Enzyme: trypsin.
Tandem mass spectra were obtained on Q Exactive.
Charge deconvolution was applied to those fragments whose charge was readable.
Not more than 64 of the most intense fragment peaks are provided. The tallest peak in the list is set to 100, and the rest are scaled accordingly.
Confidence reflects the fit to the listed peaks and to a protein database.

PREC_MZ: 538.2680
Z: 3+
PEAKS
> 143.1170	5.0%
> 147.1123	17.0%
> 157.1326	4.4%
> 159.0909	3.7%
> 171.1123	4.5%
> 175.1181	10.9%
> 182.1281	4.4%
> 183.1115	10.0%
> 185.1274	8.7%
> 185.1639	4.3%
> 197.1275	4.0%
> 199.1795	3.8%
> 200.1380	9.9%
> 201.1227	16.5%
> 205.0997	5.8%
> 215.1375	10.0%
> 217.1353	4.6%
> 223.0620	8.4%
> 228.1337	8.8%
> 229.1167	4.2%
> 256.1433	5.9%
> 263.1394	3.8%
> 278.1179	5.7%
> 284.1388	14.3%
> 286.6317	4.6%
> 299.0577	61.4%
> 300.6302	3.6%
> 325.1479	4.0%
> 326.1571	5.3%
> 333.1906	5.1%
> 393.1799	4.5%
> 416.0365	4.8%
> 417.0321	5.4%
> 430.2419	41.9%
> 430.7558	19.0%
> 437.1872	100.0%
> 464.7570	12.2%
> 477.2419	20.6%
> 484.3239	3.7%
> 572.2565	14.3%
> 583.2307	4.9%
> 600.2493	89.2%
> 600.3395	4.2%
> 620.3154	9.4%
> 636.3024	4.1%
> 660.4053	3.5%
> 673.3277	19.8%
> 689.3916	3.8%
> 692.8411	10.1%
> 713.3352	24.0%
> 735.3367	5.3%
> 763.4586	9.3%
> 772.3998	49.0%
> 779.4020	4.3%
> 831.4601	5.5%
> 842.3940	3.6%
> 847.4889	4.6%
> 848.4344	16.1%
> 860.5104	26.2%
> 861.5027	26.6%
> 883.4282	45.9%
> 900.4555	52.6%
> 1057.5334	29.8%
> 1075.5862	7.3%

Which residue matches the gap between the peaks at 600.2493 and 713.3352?
That is a gap of 113.0859, so it matches leucine or isoleucine (L/I) (residue mass 113.0841).

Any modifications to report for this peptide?
Nope.

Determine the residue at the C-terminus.
Lysine, symbol K.

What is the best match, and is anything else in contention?
HGNQYIQVNEPWK
How sure: 99%

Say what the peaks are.
147.1123 y1, 159.0909 W immonium, 200.1380 QV-CO internal, 228.1337 QV internal, 256.1433 PW-CO internal, 284.1388 PW internal, 300.6302 b5²⁺, 333.1906 y2, 430.2419 y3, 437.1872 b4, 572.2565 a5, 583.2307 b5-NH3, 600.2493 b5, 673.3277 y5, 713.3352 b6, 772.3998 y6, 883.4282 y7-NH3, 900.4555 y7

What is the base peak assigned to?
The peak at m/z 437.1872 is b4: the first 4 residues (HGNQ), charge 1+.

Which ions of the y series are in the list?
y1, y2, y3, y5, y6 and y7.

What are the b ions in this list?
b4, b5 and b6.

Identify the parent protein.
Methionine--tRNA ligase, cytoplasmic (MARS1, P56192), residues 714 to 726.